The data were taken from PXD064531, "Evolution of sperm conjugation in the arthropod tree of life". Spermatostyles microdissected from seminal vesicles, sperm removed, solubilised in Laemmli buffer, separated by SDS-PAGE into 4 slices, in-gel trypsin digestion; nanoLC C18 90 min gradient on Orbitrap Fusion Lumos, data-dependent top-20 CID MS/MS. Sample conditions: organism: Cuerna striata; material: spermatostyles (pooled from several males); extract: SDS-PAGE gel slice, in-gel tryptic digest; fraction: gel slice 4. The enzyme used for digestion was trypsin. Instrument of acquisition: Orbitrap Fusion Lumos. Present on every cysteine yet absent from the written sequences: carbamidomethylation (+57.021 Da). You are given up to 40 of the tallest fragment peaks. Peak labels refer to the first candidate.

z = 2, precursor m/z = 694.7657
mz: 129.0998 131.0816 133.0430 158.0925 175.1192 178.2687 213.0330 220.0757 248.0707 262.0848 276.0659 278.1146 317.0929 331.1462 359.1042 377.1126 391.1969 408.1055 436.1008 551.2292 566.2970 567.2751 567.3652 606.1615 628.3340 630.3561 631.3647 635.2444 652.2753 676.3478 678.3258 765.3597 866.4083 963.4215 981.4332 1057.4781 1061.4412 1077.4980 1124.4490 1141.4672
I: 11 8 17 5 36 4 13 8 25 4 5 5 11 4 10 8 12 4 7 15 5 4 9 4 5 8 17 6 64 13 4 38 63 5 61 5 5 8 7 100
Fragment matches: y1 +R = 175.1192; y3 +SE = 391.1969; y4 +C = 551.2292; y5 +T = 652.2753; y6 +I = 765.3597; y7 +T = 866.4083; y8 +D = 981.4332; y9 +C = 1141.4672; b2 +SC = 248.0707; b3 +C = 408.1055; y1-NH3 = 158.0925; y5-NH3 = 635.2444; y8-H2O = 963.4215; y9-NH3 = 1124.4490; b5-H2O = 606.1615; a2 = 220.0757; int TC = 262.0848; int CD = 276.0659; int CDT-H2O = 359.1042; int CDT = 377.1126; int CCD = 436.1008; immonium C(cam) = 133.0430
Likeliest peptide: SCCDTITCSER
Certainty: 99%
Alternative assignments: none close
Elemental formula: C50H85N17O23S3 | Precursor mass error: +0.2 ppm | Cleavages seen: 8 of 10 | Neutral mass: 1387.517 Da | Peptide ends: one end was not made by the enzyme | Order not fixed by the main ion series: S1-C2, S9-E10